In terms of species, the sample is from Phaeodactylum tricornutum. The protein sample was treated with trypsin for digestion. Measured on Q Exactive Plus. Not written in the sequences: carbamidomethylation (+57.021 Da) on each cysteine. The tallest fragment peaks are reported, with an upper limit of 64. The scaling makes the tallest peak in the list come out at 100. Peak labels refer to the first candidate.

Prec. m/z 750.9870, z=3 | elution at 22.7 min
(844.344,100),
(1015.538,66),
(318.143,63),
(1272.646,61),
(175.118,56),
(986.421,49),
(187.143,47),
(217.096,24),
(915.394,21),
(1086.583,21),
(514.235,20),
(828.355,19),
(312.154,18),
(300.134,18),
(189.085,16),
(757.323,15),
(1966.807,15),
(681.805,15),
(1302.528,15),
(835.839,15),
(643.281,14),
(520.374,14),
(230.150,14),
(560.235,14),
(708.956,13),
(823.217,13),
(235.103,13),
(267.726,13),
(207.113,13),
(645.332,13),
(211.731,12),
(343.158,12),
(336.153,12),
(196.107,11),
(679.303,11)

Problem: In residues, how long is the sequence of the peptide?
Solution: Residue count: 22.

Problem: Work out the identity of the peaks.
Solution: y1 = 175.118, y4 = 514.235, y5 = 643.281, y6 = 757.323, y7 = 828.355, y8 = 915.394, y9 = 986.421, y12 = 1302.528, y17++ = 844.344, b2 = 235.103, b3 = 336.153, y17-NH3++ = 835.839, b2-H2O = 217.096, b3-H2O = 318.143, a2 = 207.113, internal ST = 189.085

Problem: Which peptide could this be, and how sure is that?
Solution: FSTIDPGSGSSNDASANEHSDR
Chance of being right: 0.99

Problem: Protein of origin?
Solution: Uncharacterized protein (PTTT1_LOCUS38479, A0A8J9TTM0), residues 225 to 246.

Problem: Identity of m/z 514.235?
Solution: The peak at m/z 514.235 comes from y4, that is, the last 4 residues (HSDR), charge 1+.

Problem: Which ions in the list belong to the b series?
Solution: b2 and b3.